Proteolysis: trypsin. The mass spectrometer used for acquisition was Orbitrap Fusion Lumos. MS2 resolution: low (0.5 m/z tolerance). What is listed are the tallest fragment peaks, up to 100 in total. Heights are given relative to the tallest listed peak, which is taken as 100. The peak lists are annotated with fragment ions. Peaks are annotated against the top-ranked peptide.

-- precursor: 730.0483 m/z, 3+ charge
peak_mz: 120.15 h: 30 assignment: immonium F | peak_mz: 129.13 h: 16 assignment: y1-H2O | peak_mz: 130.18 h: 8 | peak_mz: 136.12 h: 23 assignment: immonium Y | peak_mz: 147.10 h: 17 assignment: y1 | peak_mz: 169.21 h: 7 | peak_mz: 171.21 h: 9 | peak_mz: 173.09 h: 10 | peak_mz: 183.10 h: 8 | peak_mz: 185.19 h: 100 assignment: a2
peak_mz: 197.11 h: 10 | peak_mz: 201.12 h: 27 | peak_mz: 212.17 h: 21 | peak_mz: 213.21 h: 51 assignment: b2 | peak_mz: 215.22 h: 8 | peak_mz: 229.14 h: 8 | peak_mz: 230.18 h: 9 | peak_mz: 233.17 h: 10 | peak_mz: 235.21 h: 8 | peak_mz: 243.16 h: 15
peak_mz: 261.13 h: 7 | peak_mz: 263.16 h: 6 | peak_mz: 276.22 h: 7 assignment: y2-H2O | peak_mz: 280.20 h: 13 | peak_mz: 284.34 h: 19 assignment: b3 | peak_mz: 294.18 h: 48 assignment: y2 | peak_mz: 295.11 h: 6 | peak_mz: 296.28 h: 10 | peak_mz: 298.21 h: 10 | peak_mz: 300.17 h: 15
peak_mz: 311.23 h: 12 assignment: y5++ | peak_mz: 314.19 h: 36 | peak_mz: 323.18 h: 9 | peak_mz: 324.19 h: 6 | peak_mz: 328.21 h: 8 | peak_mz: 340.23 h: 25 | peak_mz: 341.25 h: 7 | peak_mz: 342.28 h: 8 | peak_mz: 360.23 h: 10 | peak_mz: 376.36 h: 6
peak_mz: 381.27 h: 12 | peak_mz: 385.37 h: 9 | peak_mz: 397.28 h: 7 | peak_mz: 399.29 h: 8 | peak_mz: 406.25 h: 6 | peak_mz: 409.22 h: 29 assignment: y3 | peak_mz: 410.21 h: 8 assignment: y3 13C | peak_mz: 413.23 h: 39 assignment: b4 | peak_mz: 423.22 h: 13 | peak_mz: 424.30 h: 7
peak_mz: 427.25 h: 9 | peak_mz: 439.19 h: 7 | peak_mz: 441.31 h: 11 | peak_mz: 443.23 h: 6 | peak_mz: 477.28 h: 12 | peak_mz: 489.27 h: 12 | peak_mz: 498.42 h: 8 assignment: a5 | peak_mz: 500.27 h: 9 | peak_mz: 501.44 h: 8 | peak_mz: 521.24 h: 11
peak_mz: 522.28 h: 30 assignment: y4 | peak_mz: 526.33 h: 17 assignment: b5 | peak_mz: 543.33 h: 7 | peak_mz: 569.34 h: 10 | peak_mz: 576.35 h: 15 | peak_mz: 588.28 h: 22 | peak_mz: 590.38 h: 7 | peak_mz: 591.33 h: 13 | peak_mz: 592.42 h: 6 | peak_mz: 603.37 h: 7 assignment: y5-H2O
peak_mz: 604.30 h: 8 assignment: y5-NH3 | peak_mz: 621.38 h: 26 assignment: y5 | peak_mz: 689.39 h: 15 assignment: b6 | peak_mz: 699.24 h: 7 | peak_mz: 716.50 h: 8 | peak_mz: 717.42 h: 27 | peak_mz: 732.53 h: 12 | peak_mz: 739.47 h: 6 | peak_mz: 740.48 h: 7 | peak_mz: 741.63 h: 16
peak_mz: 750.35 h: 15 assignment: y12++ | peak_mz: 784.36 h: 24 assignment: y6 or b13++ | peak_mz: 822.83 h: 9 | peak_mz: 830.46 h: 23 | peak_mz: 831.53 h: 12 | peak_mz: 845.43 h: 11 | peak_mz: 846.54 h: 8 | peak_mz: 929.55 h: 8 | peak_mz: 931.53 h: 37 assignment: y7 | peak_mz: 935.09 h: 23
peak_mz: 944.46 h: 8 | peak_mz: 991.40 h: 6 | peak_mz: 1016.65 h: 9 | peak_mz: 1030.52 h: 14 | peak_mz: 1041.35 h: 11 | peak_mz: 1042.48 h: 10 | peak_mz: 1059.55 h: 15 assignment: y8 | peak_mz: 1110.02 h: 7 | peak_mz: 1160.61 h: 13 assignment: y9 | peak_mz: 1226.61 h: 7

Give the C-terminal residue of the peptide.
Lysine [K].

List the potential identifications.
VIAEIYPNQTQFYVIDFK (confidence 99%)

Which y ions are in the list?
y1, y2, y3, y4, y5, y7, y8, y9 and y12.